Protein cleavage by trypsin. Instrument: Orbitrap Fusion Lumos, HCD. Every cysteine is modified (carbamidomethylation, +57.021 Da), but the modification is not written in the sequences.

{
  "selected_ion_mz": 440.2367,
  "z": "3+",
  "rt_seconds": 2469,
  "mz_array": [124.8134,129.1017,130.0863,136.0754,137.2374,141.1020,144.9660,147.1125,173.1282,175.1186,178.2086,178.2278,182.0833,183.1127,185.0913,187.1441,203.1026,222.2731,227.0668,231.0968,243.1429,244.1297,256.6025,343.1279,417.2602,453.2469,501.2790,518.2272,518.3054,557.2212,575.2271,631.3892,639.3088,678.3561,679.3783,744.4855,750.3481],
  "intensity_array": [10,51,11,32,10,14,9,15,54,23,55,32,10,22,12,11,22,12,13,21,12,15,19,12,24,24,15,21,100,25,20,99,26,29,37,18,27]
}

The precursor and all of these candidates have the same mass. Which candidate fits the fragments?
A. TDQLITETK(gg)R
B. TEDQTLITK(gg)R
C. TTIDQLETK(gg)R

Choice B, TEDQTLITK(gg)R.

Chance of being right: 99%
Annotated peaks:
- y1+, 175.1186
- a2+, 203.1026
- b2+, 231.0968
- y2+, 417.2602
- y3-NH3+, 501.2790
- y3+, 518.3054
- b5-H2O+, 557.2212
- b5+, 575.2271
- y4+, 631.3892
- y5+, 744.4855